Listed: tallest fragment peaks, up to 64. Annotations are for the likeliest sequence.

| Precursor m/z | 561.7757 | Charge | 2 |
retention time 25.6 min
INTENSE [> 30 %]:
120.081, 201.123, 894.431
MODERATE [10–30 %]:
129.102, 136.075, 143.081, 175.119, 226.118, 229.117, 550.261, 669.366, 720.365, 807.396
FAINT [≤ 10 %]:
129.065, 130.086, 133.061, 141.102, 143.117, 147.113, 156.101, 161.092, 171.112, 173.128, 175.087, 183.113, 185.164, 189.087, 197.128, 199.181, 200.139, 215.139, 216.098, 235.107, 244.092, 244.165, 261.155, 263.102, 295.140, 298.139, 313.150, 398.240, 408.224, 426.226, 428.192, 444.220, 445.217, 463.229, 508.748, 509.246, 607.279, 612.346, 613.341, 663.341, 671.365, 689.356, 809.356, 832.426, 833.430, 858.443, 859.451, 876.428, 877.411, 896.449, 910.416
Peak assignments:
mz,ion
147.113,y1+ +K
261.155,y2+ +N
463.229,y3+ +W[Oxidation]
550.261,y4+ +S
663.341,y5+ +L
720.365,y6+ +G
807.396,y7+ +S
894.431,y8+ +S
229.117,b2+ +DI
129.102,y1-H2O+
130.086,y1-NH3+
445.217,y3-H2O+
876.428,y8-H2O+
877.411,y8-NH3+
298.139,b3-H2O+
201.123,a2+
143.117,int. GL-CO
171.112,int. GL
Interpretation: DISSGLSW[Oxidation]NK
Estimated probability: 90%
Runners-up: nothing close
Modifications: oxidation on W8 | Chemical formula: C48H75N13O18 | Precursor error: +1.4 ppm | Cleavages seen: 8 of 9 | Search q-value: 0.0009 | Precursor neutral mass: 1121.537 Da

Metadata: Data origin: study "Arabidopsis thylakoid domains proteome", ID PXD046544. Sample from Arabidopsis thaliana. Conditions of this sample: strain: Col-0; genotype: wild type; material: thylakoid grana fraction. The protease used was trypsin. Fragmentation by HCD; spectra measured on Q Exactive.